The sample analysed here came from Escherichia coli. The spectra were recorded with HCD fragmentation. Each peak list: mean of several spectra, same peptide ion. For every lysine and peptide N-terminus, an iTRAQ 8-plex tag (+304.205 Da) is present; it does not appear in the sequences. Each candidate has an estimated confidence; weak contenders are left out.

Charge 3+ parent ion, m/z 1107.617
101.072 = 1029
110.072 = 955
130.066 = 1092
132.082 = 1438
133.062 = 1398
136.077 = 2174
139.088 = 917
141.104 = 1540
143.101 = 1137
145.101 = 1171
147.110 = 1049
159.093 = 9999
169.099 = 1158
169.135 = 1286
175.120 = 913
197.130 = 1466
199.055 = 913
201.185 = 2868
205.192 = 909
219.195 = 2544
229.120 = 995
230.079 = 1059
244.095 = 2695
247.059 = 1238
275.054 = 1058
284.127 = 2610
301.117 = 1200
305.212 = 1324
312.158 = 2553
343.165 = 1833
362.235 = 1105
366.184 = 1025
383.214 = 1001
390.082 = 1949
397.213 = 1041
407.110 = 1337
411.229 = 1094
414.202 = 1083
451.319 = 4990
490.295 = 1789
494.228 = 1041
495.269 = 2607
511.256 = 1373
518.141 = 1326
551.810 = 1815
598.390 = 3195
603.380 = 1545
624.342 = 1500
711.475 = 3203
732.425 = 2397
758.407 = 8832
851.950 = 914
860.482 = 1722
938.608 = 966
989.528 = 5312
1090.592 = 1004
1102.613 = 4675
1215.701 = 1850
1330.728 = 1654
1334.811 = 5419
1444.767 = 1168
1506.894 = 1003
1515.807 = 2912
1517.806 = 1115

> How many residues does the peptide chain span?
24 residues long.

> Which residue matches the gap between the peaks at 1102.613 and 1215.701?
They sit 113.088 apart, and that matches leucine or isoleucine (L/I) (residue mass 113.084).

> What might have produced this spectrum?
  GQLEQEILDNAWLTAPADLNILFK (prob. 99%)

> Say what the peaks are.
Q immonium (101.072) | int. AP-CO (141.104) | W immonium (159.093) | int. AP (169.099) | int. LD (229.120) | int. DN (230.079) | int. PAD (284.127) | int. DNA (301.117) | tag ion (305.212) | int. LDN (343.165) | b(1) (362.235) | int. PADL (397.213) | int. LDNA (414.202) | y(1) (451.319) | b(2) (490.295) | int. PADLN (511.256) | y(2) (598.390) | b(3) (603.380) | int. PADLNI (624.342) | y(3) (711.475) | b(4) (732.425) | b(5) (860.482) | y(5) (938.608) | b(6) (989.528) | b(7) (1102.613) | b(8) (1215.701) | b(9) (1330.728) | y(9) (1334.811) | b(10) (1444.767) | y(11) (1506.894) | b(11) (1515.807)